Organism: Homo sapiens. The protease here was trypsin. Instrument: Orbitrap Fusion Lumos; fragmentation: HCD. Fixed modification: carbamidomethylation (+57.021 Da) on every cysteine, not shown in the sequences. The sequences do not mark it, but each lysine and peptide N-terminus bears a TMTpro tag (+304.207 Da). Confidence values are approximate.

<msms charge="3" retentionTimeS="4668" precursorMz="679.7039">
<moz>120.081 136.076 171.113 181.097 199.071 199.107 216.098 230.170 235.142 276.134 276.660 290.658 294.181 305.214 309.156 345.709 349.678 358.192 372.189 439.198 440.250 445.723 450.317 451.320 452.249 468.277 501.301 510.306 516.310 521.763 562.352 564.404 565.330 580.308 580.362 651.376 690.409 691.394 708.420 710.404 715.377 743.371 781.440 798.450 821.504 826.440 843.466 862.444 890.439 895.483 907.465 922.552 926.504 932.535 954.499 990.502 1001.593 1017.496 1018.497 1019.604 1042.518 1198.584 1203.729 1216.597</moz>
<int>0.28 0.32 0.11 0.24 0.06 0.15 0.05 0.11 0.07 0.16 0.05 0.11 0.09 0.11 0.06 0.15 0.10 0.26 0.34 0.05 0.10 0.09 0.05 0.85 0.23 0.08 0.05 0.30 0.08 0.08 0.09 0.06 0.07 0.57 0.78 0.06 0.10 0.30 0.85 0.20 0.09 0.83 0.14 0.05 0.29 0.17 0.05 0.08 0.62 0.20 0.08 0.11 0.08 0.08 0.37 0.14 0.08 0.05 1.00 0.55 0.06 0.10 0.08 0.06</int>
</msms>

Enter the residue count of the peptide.
11 residues long.

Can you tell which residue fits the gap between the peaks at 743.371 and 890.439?
Between the peaks lies a gap of 147.068, matching phenylalanine (F), for which the residue mass is 147.068.

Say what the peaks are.
120.081 Imm-F, 136.076 Imm-Y, 171.113 internal PT-CO, 181.097 internal PT-H2O, 199.107 internal PT, 276.134 internal FQ, 305.214 intact tag, 345.709 y3-H2O++, 439.198 internal QYF, 440.250 internal QPTI, 451.320 y1, 452.249 b1, 501.301 y6-H2O++, 510.306 y6++, 516.310 b2-CH4SO, 562.352 y2-H2O, 565.330 y7-H2O++, 580.308 b2, 580.362 y2, 690.409 y3-H2O, 691.394 y3-NH3, 708.420 y3, 715.377 a3, 743.371 b3, 821.504 y4, 826.440 b4-CH4SO, 862.444 a4, 890.439 b4, 922.552 y5, 954.499 b5-CH4SO, 990.502 a5, 1001.593 y6-H2O, 1018.497 b5, 1019.604 y6, 1198.584 b7-H2O, 1216.597 b7

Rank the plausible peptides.
M[Oxidation]QYFQPTIQEK [near certain, 99%]

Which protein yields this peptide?
5'-3' exoribonuclease 1 (XRN1, Q8IZH2), residues 1246 to 1256.